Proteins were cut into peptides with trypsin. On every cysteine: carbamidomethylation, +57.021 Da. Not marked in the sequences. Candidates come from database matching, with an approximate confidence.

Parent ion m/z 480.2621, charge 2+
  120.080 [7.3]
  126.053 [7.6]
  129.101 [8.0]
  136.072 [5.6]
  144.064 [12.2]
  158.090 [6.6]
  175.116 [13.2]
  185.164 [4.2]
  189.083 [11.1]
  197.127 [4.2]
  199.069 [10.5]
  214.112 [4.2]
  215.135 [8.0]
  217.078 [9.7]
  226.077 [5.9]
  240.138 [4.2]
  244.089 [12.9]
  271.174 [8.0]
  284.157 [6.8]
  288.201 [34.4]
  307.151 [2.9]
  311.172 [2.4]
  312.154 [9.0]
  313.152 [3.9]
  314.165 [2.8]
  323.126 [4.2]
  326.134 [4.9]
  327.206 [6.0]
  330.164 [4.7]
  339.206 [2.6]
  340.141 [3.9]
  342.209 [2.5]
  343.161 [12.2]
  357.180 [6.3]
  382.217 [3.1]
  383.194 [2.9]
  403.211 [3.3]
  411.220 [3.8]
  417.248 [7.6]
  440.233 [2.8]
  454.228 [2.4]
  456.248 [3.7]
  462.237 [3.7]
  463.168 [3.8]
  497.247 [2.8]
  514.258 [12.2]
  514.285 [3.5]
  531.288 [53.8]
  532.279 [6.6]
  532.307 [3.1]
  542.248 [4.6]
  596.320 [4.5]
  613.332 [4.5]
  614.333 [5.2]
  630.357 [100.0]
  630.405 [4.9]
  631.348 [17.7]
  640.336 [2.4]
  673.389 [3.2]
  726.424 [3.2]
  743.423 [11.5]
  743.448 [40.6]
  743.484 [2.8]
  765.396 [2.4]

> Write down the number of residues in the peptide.
It has 8 residues.

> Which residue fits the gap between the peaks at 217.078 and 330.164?
The spacing comes out at 113.086. That corresponds to leucine or isoleucine (L/I), residue mass 113.084.

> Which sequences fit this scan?
DTIVNELR [99%]

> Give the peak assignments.
630.36 (y5), 531.29 (y4), 743.45 (y6), 288.20 (y2), 175.12 (y1), 343.16 (VNE internal), 514.26 (y4-NH3), 199.07 (b2-H2O), 217.08 (b2), 312.15 (b3-H2O), 271.17 (y2-NH3), 417.25 (y3), 158.09 (y1-NH3), 330.16 (b3), 613.33 (y5-NH3), 411.22 (b4-H2O), 726.42 (y6-NH3)

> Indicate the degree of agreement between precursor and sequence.
Theoretical m/z 480.2615; mass error +1.3 ppm.

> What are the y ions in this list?
y1, y2, y3, y4, y5 and y6.

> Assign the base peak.
The signal at m/z 630.357 is annotated y5: the last 5 residues (VNELR), charge 1+.